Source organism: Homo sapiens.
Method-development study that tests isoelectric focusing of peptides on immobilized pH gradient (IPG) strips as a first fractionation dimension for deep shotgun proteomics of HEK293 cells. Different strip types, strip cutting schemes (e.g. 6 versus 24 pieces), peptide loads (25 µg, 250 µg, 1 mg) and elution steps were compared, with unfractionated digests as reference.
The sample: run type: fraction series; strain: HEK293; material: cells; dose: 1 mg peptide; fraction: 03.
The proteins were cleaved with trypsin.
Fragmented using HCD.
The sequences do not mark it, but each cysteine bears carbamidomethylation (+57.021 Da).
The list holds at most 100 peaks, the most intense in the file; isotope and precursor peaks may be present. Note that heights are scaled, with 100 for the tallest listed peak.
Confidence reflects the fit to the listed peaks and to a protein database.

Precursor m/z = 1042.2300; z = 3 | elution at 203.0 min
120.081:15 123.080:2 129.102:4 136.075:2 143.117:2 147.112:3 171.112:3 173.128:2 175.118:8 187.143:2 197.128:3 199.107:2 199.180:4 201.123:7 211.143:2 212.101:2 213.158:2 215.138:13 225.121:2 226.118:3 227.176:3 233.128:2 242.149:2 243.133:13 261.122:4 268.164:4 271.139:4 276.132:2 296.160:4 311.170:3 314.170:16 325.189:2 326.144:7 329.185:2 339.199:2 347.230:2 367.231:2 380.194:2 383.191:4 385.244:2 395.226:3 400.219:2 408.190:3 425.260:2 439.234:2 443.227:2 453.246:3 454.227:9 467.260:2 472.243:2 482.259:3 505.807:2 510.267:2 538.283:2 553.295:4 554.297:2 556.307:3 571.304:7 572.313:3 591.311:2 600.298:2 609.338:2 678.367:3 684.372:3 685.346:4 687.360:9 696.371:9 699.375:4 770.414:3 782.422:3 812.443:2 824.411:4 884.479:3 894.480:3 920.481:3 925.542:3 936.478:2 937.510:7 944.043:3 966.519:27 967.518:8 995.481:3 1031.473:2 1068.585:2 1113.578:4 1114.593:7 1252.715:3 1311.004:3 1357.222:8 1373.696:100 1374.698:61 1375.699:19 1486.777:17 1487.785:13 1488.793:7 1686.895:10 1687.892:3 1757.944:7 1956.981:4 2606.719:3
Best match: ELAVSALGAIATAAQASLLPYFPAIMEHLR
Confidence: good
Modifications: none | Calculated monoisotopic mass: 3123.6791 Da | Precursor mass error: -3.5 ppm
Peak identities: y11 at 1373.696, y11 iso1 at 1374.698, y8 at 966.519, y11 iso2 at 1375.699, y12 at 1486.777, b3 at 314.170, immonium F at 120.081, y12 iso1 at 1487.785, b2 at 243.133, a2 at 215.138, y14 at 1686.895, y11++ at 687.360, y8 iso1 at 967.518, y1 at 175.118, y15 at 1757.944, b6 at 571.304, y12 iso2 at 1488.793, SL internal at 201.123, b3-H2O at 296.160, b6-H2O at 553.295, PY internal at 261.122, y5 at 685.346, y9 at 1113.578, LL-CO internal at 199.180, AAQ internal at 271.139, y14 iso1 at 1687.892, AV internal at 171.112, b4-H2O at 395.226, b5-H2O at 482.259, LL internal at 227.176, b10 at 925.542, b6 iso1 at 572.313, PYF internal at 408.190, ALG internal at 242.149, immonium Y at 136.075, b9 at 812.443, AV-CO internal at 143.117, y3 at 425.260, QASL internal at 400.219, SL-CO internal at 173.128, PY-CO internal at 233.128, b6-H2O iso1 at 554.297, LP internal at 211.143, ASLL internal at 385.244, b2-H2O at 225.121, EHL internal at 380.194